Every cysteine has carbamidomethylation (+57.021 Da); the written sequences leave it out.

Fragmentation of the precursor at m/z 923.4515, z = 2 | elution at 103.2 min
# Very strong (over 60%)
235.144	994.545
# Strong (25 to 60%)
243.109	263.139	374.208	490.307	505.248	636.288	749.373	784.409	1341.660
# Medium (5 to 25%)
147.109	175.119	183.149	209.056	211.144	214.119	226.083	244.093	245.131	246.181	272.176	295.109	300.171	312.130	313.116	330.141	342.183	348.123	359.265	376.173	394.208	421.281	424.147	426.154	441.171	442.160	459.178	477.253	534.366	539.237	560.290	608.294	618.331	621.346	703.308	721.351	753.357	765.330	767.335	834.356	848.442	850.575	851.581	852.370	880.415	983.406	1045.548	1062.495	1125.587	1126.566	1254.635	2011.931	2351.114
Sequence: YVNQSEMPIYMMLVK
Confidence: near certain
Lower-ranked matches: none
PTMs: none
Chemical formula: C83H132N18O23S3
Explained intensity: 69%
Cleavages seen: 10 of 14
Measured neutral mass: 1844.888 Da
Residues whose order the peaks leave open: Y1-V2, N3-Q4, P8-I9, V14-K15
Ions assigned: 246.181 y2; 359.265 y3; 490.307 y4; 621.346 y5; 784.409 y6; 994.545 y8; 1125.587 y9; 1254.635 y10; 1341.660 y11; 263.139 b2; 1062.495 b9; 245.131 b2-H2O; 703.308 b6-H2O; 235.144 a2; 183.149 internal-PI-CO; 211.144 internal-PI; 214.119 internal-VN; 243.109 internal-NQ; 295.109 internal-YM; 312.130 internal-NQS-H2O; 330.141 internal-NQS; 342.183 internal-MPI; 348.123 internal-SEM; 374.208 internal-PIY; 376.173 internal-MML; 426.154 internal-YMM; 505.248 internal-MPIY; 539.237 internal-IYMM; 636.288 internal-PIYMM; 749.373 internal-PIYMML

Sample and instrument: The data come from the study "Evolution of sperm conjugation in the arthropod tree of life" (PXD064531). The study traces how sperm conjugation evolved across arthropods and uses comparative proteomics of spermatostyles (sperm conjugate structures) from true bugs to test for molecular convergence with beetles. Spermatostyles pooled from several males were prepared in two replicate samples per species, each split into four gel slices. Sample conditions: organism: Cuerna striata; material: spermatostyles (pooled from several males); extract: SDS-PAGE gel slice, in-gel tryptic digest; fraction: gel slice 2. Cleavage enzyme: trypsin. The peptides were measured on Orbitrap Fusion Lumos.